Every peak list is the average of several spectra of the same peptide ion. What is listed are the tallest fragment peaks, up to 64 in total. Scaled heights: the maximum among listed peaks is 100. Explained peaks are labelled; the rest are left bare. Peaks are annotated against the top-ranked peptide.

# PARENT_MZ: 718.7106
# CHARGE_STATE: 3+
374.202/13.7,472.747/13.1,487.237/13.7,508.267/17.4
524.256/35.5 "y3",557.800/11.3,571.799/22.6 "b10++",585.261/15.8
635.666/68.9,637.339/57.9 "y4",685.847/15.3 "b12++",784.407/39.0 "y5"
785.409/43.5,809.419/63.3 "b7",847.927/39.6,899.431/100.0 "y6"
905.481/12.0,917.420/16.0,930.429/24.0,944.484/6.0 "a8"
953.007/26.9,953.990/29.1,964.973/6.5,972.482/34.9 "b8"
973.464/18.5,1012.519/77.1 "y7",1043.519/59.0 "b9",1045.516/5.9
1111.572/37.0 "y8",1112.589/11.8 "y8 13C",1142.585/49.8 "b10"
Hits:
- LLPHGYQYAVIDFLWYR	near certain
Mods: none | Molecular formula: C107H148N24O24 | Share of listed intensity explained: 62% | Residues whose order the peaks leave open: L1-Q7, W15-R17

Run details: The sample material stems from Zea mays. These are CID spectra.